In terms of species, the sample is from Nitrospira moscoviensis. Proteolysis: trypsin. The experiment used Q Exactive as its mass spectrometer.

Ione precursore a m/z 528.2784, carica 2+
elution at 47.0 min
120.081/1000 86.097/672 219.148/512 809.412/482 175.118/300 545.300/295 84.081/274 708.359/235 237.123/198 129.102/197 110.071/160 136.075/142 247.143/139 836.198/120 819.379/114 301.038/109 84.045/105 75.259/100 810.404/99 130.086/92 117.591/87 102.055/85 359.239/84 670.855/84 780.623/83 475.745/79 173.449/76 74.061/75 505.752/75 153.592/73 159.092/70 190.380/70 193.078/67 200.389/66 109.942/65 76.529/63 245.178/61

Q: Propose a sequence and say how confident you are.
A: VFTYGELAR
Posterior probability: 99%

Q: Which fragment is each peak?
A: 74.061 = immonium T | 84.045 = immonium E-H2O | 86.097 = immonium L/I | 102.055 = immonium E | 120.081 = immonium F | 136.075 = immonium Y | 175.118 = y1 | 219.148 = a2 | 247.143 = b2 | 359.239 = y3 | 545.300 = y5 | 708.359 = y6 | 809.412 = y7 | 810.404 = b7

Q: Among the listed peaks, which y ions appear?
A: y1, y3, y5, y6 and y7.